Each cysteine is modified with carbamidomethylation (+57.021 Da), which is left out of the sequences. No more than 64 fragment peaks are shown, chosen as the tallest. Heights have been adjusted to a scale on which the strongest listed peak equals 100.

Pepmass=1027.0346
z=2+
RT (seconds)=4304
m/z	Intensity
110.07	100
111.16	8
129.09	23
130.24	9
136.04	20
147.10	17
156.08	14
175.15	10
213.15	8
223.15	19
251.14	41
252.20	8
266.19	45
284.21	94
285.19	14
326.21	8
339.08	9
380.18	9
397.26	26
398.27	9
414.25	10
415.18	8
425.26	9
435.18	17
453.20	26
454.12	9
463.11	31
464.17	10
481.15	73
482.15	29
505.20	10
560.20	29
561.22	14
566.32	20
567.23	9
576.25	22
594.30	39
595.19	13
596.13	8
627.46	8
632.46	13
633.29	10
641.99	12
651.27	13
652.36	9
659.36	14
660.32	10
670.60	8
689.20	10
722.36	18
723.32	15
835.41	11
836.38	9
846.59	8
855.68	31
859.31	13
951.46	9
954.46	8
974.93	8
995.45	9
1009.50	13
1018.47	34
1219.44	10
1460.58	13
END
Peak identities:
mz,ion
110.07,H immonium
129.09,y1-H2O
136.04,Y immonium
147.10,y1
213.15,b2-H2O
266.19,y2-H2O
284.21,y2
326.21,b3-H2O
380.18,y3-NH3
397.26,y3
398.27,y3 M+1
453.20,a4
463.11,b4-H2O
464.17,b4-H2O M+1
481.15,b4
482.15,b4 M+1
560.20,y4
561.22,y4 M+1
566.32,a5
576.25,b5-H2O
594.30,b5
595.19,b5 M+1
651.27,b6
659.36,y5
722.36,b7
835.41,b8
846.59,y15-H2O(2+)
855.68,y15(2+)
1018.47,precursor-H2O(2+)
Rank 1: ETIHLGALDEDSIVYIHK
Confidence: near certain
Other possibilities: none found
Calculated mass: 2052.0528 Da; Mass error: +0.9 ppm; Intensity explained: 67%; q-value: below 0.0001

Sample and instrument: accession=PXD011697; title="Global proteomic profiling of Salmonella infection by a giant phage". The material is from Salmonella phage SPN3US. The sample: material: cells; medium: M9CA medium with glucose. Protease: trypsin. Source instrument: Orbitrap Fusion Lumos. Fragment masses are of low resolution, good to about 0.5 m/z.